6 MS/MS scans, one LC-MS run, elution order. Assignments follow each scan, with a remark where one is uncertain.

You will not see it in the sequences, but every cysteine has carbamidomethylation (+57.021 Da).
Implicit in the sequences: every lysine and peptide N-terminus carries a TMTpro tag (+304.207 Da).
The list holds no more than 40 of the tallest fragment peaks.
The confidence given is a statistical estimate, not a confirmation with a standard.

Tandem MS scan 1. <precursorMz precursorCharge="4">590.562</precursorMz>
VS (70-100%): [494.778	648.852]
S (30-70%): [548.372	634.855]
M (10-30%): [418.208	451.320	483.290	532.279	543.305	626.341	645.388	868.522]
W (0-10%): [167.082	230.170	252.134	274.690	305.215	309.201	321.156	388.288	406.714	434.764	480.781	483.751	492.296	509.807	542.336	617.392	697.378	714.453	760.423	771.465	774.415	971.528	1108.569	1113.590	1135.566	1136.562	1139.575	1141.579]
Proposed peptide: TQSRPGGPPNPPGPS(+79.97)PK (prob. 90%)
Order taken from the database: T1-G7, P9-N10, P12-G13, P14-S15
Labelled peaks: 252.134 [int GPP], 274.690 [y2 2+], 305.215 [intact tag], 309.201 [y3-H3PO4 2+], 406.714 [y4 2+], 434.764 [y6-H3PO4 2+], 451.320 [y1], 483.290 [y7-H3PO4 2+], 483.751 [y6 2+], 494.778 [b7 2+], 532.279 [y7 2+], 543.305 [b8 2+], 548.372 [y2], 617.392 [y3-H3PO4], 648.852 [b10 2+], 697.378 [b11 2+], 714.453 [y4-H3PO4], 760.423 [b4-NH3], 771.465 [y5-H3PO4], 774.415 [b13 2+], 868.522 [y6-H3PO4], 971.528 [b7-NH3]

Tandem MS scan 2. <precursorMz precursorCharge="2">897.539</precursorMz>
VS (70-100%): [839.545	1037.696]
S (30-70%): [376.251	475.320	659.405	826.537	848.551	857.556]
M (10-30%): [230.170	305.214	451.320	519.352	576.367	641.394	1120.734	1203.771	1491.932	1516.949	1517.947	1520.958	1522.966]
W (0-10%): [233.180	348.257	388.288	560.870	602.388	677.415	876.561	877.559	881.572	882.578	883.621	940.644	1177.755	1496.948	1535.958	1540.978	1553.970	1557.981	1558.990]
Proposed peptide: AVTT(+79.97)PGKK (prob. 99%)
Order taken from the database: none
Labelled peaks: 305.214 [intact tag], 348.257 [a1], 376.251 [b1], 451.320 [y1], 475.320 [b2], 519.352 [y4 2+], 560.870 [y5-H3PO4 2+], 576.367 [b3], 659.405 [b4-H3PO4], 848.551 [precursor-H3PO4 2+], 883.621 [y2], 940.644 [y3], 1037.696 [y4], 1120.734 [y5-H3PO4]

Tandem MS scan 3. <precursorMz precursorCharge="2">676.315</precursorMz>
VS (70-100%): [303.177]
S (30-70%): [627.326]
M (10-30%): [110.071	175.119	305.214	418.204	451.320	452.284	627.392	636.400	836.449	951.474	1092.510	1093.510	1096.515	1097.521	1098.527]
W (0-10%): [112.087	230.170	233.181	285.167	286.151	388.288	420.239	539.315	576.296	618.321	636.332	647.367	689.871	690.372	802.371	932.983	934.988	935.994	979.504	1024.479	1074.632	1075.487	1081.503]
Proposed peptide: FSLS(+79.97)DDQR (prob. 98%)
Order taken from the database: L3-D5
Labelled peaks: 112.087 [imm. R-NH3], 175.119 [y1], 285.167 [y2-H2O], 286.151 [y2-NH3], 303.177 [y2], 305.214 [intact tag], 418.204 [y3], 452.284 [b1], 539.315 [b2], 627.326 [precursor-H3PO4 2+], 802.371 [y7-H3PO4], 836.449 [b5-H3PO4], 951.474 [b6-H3PO4]

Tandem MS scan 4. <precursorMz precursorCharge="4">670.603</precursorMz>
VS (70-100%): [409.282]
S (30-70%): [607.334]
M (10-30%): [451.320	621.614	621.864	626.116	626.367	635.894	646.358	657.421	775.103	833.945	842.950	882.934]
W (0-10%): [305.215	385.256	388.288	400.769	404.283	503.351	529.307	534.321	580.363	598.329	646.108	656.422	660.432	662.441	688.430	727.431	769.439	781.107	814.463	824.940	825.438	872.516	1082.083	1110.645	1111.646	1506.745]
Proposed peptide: TQLS(+79.97)QGRSS(+79.97)PQLDPLRK (prob. 70%) / TQLS(+79.97)QGRS(+79.97)SPQLDPLRK (prob. 10%) / TQLSQGRS(+79.97)S(+79.97)PQLDPLRK (prob. 5%) / none of these (prob. 15%)
These differ only in where the modification sits.
Labelled peaks, assuming the first: 305.215 [intact tag], 400.769 [y4-NH3 2+], 409.282 [y4 2+], 451.320 [y1], 529.307 [b7-H3PO4 2+], 534.321 [b2], 635.894 [y8 2+], 646.108 [precursor-H3PO4 4+], 646.358 [precursor-H3PO4 4+ isotope], 882.934 [b13-H3PO4 2+]

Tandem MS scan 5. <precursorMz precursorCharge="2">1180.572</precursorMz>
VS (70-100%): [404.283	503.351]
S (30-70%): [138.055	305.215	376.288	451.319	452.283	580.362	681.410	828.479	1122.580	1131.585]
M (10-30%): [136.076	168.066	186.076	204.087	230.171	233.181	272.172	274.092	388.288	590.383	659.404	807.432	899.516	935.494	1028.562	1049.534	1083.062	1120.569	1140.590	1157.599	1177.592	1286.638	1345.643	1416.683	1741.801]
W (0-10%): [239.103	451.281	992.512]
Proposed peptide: VVSS(+79.97)TSEEEEAFTEK (prob. 60%) / VVSSTS(+79.97)EEEEAFTEK (prob. 20%) / VVSST(+79.97)SEEEEAFTEK (prob. 20%)
These differ only in where the modification sits.
Labelled peaks, assuming the first: 305.215 [intact tag], 376.288 [a1], 404.283 [b1], 451.319 [y1], 503.351 [b2], 580.362 [y2], 590.383 [b3], 659.404 [b4-H3PO4], 681.410 [y3], 828.479 [y4], 899.516 [y5], 1028.562 [y6], 1131.585 [precursor-H3PO4 2+], 1157.599 [y7], 1286.638 [y8]

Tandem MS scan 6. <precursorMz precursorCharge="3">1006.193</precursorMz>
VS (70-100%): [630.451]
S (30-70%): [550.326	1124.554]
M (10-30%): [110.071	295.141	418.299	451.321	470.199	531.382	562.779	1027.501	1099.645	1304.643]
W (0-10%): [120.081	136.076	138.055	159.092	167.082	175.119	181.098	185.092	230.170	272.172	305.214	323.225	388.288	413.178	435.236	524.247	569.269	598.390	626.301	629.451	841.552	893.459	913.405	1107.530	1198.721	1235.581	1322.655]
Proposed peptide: LIVPNSNGVITTT(+79.97)PTPPGQYFYPR (prob. 55%) / LIVPNSNGVIT(+79.97)TTPTPPGQYFYPR (prob. 15%) / LIVPNSNGVITT(+79.97)TPTPPGQYFYPR (prob. 15%) / LIVPNSNGVITTTPT(+79.97)PPGQYFYPR (prob. 10%)
These differ only in where the modification sits.
Labelled peaks, assuming the first: 120.081 [imm. F], 136.076 [imm. Y], 175.119 [y1], 272.172 [y2], 305.214 [intact tag], 413.178 [int PNSN], 418.299 [b1], 435.236 [y3], 470.199 [int PNSNG], 531.382 [b2], 562.779 [y9 2+], 569.269 [int PNSNGV], 630.451 [b3], 841.552 [b5], 1027.501 [y8], 1099.645 [b8], 1107.530 [y9-NH3], 1124.554 [y9], 1198.721 [b9], 1304.643 [y11-H2O], 1322.655 [y11]

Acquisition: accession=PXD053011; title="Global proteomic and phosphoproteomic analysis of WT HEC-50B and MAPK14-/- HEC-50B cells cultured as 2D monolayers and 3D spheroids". The sample analysed here came from Homo sapiens. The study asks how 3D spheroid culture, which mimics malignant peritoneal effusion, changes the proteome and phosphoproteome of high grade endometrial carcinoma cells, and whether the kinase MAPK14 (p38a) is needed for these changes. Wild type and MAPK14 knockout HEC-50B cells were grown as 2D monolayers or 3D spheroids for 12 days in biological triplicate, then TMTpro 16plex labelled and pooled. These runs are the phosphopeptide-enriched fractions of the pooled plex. Recorded for this sample: strain: HEC-50B; material: cells; time: 12 days culture; extract: phosphopeptides (Fe-NTA enrichment); mixed conditions: wild type and MAPK14 knockout, 2D monolayer and 3D spheroid; fraction: 4. Protein digestion was performed with trypsin. Run on Orbitrap Exploris 480, fragmented with HCD.